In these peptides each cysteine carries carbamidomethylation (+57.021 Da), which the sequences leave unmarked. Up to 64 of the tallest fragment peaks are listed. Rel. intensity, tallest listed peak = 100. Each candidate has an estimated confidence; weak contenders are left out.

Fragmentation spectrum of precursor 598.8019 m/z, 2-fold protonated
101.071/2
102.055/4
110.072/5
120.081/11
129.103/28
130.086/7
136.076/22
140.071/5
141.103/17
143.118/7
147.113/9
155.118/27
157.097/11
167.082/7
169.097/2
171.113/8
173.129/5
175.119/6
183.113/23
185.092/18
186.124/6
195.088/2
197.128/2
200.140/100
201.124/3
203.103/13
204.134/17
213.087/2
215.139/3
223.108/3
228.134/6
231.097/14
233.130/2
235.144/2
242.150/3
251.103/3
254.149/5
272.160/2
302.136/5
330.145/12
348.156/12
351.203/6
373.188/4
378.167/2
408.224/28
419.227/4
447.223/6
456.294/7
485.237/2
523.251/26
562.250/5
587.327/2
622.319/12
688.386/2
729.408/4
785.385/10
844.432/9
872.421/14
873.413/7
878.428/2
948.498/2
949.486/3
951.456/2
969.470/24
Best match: NIPSYVDGFGK 99%
Modifications: none | Elemental formula: C55H81N13O17 | Calculated mass: 1195.5873 Da | Bonds covered: 9 of 10 | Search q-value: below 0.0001 | From protein: Citrate lyase alpha chain (citF, A0AAE6IU37) | Order taken from the database: N1-I2
Identified fragments: 147.11 is y1; 204.13 is y2; 351.20 is y3; 408.22 is y4; 523.25 is y5; 622.32 is y6; 785.39 is y7; 872.42 is y8; 969.47 is y9; 485.24 is y9^2; 228.13 is b2; 129.10 is y1-18; 130.09 is y1-17; 186.12 is y2-18; 951.46 is y9-18; 200.14 is a2; 157.10 is int PS-28; 167.08 is int PS-18; 185.09 is int PS; 223.11 is int SY-28; 251.10 is int SY; 330.15 is int PSY-18; 348.16 is int PSY; 378.17 is int YVD; 447.22 is int PSYV; 562.25 is int PSYVD; 120.08 is immonium F; 136.08 is immonium Y

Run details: Conditions of this sample: material: cell pellet. Protease used: trypsin. The measurements were made on Q Exactive.